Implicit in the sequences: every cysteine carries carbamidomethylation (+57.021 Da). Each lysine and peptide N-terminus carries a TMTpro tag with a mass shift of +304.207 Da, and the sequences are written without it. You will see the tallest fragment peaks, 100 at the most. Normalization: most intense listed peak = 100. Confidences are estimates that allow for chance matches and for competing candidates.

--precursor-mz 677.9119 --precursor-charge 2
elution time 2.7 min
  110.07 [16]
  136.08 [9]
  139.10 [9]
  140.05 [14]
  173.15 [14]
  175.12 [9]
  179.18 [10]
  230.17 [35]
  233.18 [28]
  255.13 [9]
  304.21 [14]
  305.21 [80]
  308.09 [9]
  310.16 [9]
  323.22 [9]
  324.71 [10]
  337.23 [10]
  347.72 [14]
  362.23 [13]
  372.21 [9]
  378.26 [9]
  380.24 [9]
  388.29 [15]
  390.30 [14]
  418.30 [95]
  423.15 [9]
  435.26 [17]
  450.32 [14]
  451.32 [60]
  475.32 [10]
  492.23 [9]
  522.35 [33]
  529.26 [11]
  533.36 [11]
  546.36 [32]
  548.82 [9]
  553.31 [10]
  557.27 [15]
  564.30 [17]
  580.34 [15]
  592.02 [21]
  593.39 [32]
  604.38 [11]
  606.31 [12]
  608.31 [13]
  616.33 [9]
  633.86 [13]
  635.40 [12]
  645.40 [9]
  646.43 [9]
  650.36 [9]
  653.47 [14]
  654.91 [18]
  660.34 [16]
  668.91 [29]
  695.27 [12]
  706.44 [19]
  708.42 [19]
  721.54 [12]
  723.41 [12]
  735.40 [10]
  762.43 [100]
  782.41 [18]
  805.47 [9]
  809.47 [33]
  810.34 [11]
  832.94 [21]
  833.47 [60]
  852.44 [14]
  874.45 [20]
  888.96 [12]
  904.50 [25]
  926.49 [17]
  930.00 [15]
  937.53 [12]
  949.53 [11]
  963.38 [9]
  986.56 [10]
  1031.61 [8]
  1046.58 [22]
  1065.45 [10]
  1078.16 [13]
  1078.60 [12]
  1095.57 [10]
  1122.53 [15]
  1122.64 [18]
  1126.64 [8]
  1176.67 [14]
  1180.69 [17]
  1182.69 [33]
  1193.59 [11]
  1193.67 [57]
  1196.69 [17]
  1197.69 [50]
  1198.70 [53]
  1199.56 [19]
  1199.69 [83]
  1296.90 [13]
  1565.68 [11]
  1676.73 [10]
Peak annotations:
* 762.43 = b4
* 418.30 = b1
* 305.21 = cleaved tag
* 451.32 = y1
* 833.47 = b5
* 522.35 = y2
* 809.47 = y5
* 593.39 = y3
* 546.36 = b2
* 668.91 = precursor-H2O^2
* 904.50 = b6
* 708.42 = y4
* 390.30 = a1
* 937.53 = y6
* 805.47 = a5
Assignment: LQTDAAK, 0.99
PTMs: only the fixed ones
Molecular formula: C47[13C]14H105N11[15N]4O18
Calculated monoisotopic mass: 1353.8113 Da
Cleavages seen: 6 of 6
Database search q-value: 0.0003
Protein's organism: Homo sapiens

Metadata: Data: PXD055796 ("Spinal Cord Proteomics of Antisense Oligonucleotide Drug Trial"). The sample was taken from Homo sapiens. Recorded for this sample: run type: fraction series; material: spinal cord tissue; extract: high-pH reversed-phase peptide fraction; fraction: 87. Digestion: trypsin. Precursors were fragmented using HCD; instrument: Orbitrap Astral.